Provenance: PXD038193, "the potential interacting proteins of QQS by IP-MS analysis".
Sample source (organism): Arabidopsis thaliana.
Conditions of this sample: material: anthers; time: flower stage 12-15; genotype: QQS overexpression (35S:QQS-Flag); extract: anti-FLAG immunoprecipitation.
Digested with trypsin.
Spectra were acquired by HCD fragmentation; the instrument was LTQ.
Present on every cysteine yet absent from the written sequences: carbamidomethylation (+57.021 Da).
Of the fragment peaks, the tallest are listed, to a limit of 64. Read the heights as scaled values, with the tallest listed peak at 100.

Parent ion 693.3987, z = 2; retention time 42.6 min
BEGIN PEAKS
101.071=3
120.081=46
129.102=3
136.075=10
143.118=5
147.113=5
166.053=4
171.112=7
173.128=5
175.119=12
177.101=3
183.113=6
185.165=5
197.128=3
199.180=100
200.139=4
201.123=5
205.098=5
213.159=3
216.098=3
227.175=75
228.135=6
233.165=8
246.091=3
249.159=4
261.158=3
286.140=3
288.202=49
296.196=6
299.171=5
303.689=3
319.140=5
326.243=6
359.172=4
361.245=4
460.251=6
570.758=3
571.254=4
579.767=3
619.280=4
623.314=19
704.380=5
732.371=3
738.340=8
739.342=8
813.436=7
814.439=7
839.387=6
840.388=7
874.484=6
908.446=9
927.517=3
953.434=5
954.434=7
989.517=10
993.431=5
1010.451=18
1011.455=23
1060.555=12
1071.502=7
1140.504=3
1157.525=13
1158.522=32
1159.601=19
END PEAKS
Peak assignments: y1 (147.113), y3 (361.245), y6 (704.380), y8 (874.484), y9 (989.517), y10 (1060.555), b2 (227.175), b3 (326.243), y1-H2O (129.102), a2 (199.180), VAD internal (286.140)
Shortlist:
* IIVADGIEDVTIK - very strong
Modifications: none
Chemical formula: C62H108N14O21
Backbone bonds with an ion: 7 of 12
Neutral mass: 1384.783 Da
Likely interfering peptide: LLFGNTDYGDLR (2+), giving y1 (175.119), y2 (288.202), y4 (460.251), y5 (623.314), y6 (738.340), y7 (839.387), y8 (953.434), y9 (1010.451), y10 (1157.525)